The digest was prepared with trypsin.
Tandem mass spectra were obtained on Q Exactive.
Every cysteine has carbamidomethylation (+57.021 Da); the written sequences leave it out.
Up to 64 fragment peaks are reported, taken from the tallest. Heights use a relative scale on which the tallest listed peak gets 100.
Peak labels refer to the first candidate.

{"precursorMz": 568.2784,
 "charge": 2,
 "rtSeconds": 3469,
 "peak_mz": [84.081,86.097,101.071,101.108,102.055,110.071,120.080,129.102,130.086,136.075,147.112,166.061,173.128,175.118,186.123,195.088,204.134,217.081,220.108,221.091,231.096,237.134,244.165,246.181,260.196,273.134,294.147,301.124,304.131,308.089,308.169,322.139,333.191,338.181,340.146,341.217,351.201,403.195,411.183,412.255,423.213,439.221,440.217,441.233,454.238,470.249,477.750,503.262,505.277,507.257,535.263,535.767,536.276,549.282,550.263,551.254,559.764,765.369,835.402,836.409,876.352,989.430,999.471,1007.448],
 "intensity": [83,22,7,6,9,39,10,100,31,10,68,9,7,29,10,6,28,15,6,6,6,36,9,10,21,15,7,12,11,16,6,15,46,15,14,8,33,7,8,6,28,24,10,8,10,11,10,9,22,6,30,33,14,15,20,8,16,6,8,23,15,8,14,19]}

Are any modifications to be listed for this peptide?
No modifications to list.

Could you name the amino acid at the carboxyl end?
Lysine, i.e. K.

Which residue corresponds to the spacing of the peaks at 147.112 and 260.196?
With a residue mass of 113.084, leucine or isoleucine (L/I) matches the gap of 113.084.

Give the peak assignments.
147.112 -> y1, 260.196 -> y2, 835.402 -> y7, 1007.448 -> y9, 186.123 -> b2, 876.352 -> b8, 989.430 -> b9, 129.102 -> y1-18, 130.086 -> y1-17, 301.124 -> b6-17(2+), 101.108 -> a1, 559.764 -> precursor-17(2+), 84.081 -> imm K-17, 86.097 -> imm L/I, 102.055 -> imm E

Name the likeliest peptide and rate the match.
{"KGDSTEEELK": "firm"}